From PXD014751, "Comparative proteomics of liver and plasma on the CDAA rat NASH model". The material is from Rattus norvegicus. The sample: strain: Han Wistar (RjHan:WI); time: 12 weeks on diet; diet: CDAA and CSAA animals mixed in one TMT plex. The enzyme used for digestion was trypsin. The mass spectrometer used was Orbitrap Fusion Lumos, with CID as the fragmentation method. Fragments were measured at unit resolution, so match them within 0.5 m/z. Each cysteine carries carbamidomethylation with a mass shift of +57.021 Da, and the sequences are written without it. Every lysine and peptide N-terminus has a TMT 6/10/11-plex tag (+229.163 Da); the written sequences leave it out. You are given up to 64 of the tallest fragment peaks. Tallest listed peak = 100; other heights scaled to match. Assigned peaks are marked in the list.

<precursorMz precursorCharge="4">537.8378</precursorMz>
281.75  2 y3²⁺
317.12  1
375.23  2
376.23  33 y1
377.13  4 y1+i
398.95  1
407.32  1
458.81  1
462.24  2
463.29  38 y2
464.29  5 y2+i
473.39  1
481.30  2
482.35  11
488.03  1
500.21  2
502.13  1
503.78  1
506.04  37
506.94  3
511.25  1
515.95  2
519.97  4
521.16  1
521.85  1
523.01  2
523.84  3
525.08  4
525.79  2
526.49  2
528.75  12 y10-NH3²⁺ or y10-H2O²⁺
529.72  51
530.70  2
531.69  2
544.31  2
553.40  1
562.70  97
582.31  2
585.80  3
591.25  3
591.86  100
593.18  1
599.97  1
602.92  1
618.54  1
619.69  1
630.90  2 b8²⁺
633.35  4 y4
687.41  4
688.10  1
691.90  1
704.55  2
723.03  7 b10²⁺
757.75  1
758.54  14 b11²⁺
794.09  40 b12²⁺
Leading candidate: LKDFLAGGIAAAVSK
Confidence in the match: near certain, 99%
Next best: -
Explained intensity: 30%
Backbone bonds with an ion: 6 of 14
Protein: ADP/ATP translocase 1 (Slc25a4, Q05962)
Location: 9-23
Organism: Rattus norvegicus
Peptide ends: one end was not made by the enzyme